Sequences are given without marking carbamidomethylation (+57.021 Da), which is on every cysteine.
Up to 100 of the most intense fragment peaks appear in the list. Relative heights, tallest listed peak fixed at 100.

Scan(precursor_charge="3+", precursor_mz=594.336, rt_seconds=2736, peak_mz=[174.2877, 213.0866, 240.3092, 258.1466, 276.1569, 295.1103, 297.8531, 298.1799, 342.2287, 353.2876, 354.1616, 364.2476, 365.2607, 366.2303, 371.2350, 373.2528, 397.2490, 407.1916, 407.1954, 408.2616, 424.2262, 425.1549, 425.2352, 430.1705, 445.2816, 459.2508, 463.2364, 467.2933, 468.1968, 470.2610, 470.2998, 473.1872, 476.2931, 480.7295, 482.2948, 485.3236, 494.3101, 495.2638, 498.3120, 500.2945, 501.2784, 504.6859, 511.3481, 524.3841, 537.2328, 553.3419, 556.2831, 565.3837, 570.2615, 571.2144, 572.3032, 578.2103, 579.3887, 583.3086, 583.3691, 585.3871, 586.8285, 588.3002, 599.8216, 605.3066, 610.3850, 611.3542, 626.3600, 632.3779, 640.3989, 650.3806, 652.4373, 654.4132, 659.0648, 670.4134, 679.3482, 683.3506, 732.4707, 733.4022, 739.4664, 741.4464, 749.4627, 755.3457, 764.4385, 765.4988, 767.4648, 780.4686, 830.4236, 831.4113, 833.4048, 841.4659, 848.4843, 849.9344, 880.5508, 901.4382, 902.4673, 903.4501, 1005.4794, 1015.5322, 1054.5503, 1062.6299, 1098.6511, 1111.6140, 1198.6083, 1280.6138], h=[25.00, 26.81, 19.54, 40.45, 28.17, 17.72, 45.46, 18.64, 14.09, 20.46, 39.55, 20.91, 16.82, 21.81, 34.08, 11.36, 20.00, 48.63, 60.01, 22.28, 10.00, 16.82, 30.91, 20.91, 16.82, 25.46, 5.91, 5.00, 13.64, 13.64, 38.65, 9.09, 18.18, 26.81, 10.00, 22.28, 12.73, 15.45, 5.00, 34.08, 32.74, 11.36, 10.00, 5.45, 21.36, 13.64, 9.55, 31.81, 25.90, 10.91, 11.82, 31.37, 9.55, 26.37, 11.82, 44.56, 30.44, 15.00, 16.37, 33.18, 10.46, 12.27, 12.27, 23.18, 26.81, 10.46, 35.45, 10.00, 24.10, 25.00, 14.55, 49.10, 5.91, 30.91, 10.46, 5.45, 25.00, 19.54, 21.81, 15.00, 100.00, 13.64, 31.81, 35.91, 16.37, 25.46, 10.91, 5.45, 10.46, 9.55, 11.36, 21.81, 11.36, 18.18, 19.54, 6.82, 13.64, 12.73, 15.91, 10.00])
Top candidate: VLEKLPSLAFLYMEK
Assignment confidence: confident, 99%
Mods: none
Formula: C85H137N17O22S
Intensity explained: 27%
Backbone bonds with an ion: 10 of 14
Measured neutral mass: 1779.986 Da
Stretches of unproven order: L2-K4, P6-S7, E14-K15
Labelled peaks: y2-H2O = 258.1466 | y2 = 276.1569 | y3 = 407.1954 | internal FLY = 424.2262 | internal LAFL = 445.2816 | b9-H2O(2+) = 467.2933 | b4 = 470.2998 | b9(2+) = 476.2931 | internal AFLY = 495.2638 | y4 = 570.2615 | y10(2+) = 599.8216 | y5 = 683.3506 | a7 = 739.4664 | b7-H2O = 749.4627 | b7 = 767.4648 | y6 = 830.4236 | y14(2+) = 841.4659 | b8 = 880.5508 | y7 = 901.4382 | b10 = 1098.6511 | y10 = 1198.6083

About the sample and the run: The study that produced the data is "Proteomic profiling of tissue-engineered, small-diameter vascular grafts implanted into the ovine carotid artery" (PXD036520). The sample was sourced from Ovis aries. Digestion enzyme: trypsin. Measured on timsTOF Pro.